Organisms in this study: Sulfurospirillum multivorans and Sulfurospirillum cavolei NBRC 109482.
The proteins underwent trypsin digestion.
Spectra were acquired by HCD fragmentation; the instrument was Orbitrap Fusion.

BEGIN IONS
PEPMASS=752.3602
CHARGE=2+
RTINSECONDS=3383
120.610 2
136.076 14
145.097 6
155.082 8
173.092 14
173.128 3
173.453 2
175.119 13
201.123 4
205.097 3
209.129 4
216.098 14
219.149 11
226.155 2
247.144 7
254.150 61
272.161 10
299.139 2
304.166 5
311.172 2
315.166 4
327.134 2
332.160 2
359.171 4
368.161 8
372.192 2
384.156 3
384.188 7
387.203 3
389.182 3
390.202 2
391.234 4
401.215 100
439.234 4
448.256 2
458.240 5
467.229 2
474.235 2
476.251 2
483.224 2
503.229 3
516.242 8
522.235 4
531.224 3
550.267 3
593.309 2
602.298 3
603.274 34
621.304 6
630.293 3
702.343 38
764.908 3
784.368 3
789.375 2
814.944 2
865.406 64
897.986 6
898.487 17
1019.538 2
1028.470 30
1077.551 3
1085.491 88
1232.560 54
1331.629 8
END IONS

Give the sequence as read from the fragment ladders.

The precursor, m/z 752.3602 with charge state 2+, has neutral mass 1502.706 Da.

The y series goes from the C-terminus, and its starting value is water plus a proton (19.018):
y1 175.119: +156.101 = R
y2 304.166: +129.047 = E
y3 401.215: +97.049 = P
y4 516.242: +115.027 = D
y5 603.274: +87.032 = S
y6 702.343: +99.069 = V
y7 865.406: +163.063 = Y
y8 1028.470: +163.064 = Y
y9 1085.491: +57.021 = G
y10 1232.560: +147.069 = F
y11 1331.629: +99.069 = V
From the final y ion to the full peptide (MH+): 172.08 = tentatively A + T, order unknown

b ladder, starting at 1.007 for a proton, read from the N-terminus:
b2 173.092: +172.085 = tentatively A + T, order unknown
b3 272.161: +99.069 = V
b5 476.251: +204.090 = tentatively F + G, order unknown

Combined: <gap 172.085>VFGYYVSDPER. These steps give only the mass of each gap.

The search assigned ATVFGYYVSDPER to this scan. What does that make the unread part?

172.085 Da is AT, whose residues add up to 172.085.
Calculated mass 1502.704 Da; observed 1502.706 Da.

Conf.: confident
Assignments:
| m/z | ion |
|---|---|
| 401.215 | y3 |
| 1085.491 | y9 |
| 865.406 | y7 |
| 254.150 | b3-18 |
| 1232.560 | y10 |
| 702.343 | y6 |
| 603.274 | y5 |
| 1028.470 | y8 |
| 173.092 | b2 |
| 136.076 | imm. Y |
| 175.119 | y1 |
| 219.149 | int(VF-28) |
| 272.161 | b3 |
| 368.161 | int(FGY) |
| 155.082 | b2-18 |
| 516.242 | y4 |
| 1331.629 | y11 |
| 247.144 | int(VF) |
| 384.188 | y3-17 |
| 145.097 | a2 |
| 621.304 | b6-18 |
| 458.240 | b5-18 |
| 304.166 | y2 |
| 201.123 | int(TV) |
| 173.128 | int(TV-28) |
| 384.156 | int(GYY) |
| 205.097 | int(FG) |
| 784.368 | b7-18 |
| 531.224 | int(FGYY) |
| 299.139 | int(YY-28) |
| 467.229 | int(VFGY) |
| 327.134 | int(YY) |
| 476.251 | b5 |
| 448.256 | a5 |
| 483.224 | int(GYYV) |